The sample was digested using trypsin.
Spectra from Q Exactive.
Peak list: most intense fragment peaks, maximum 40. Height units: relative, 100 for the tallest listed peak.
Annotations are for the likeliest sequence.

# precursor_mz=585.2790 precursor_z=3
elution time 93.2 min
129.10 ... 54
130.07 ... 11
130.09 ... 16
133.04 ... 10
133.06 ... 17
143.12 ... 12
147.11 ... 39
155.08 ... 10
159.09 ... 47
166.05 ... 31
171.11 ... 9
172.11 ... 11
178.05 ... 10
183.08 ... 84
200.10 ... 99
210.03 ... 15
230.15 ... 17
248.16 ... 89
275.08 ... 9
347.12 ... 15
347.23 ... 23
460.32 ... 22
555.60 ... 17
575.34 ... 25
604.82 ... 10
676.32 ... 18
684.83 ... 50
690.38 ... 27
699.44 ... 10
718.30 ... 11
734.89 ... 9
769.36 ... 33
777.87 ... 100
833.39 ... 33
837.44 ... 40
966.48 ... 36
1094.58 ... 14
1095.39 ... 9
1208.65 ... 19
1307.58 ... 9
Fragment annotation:
y12²⁺: 777.87
b2: 200.10
y2: 248.16
b2-NH3: 183.08
y1-H2O: 129.10
y11²⁺: 684.83
immonium W: 159.09
y7: 837.44
y1: 147.11
y8: 966.48
y12-NH3²⁺: 769.36
y13-NH3²⁺: 833.39
y6: 690.38
y5: 575.34
y3: 347.23
y4: 460.32
y11-NH3²⁺: 676.32
y2-H2O: 230.15
y1-NH3: 130.09
internal WC[+57.0215]: 347.12
y9: 1094.58
a2: 172.11
immonium C(cam): 133.04
internal C[+57.0215]N: 275.08
Interpretation: AQWC[+57.0215]NKEFDDLVTK
Match probability: 0.99
PTMs: carbamidomethylation on C4
Monoisotopic mass: 1752.8141 Da
Precursor neutral mass: 1752.815 Da
Stretches of unproven order: A1-Q2, C4-N5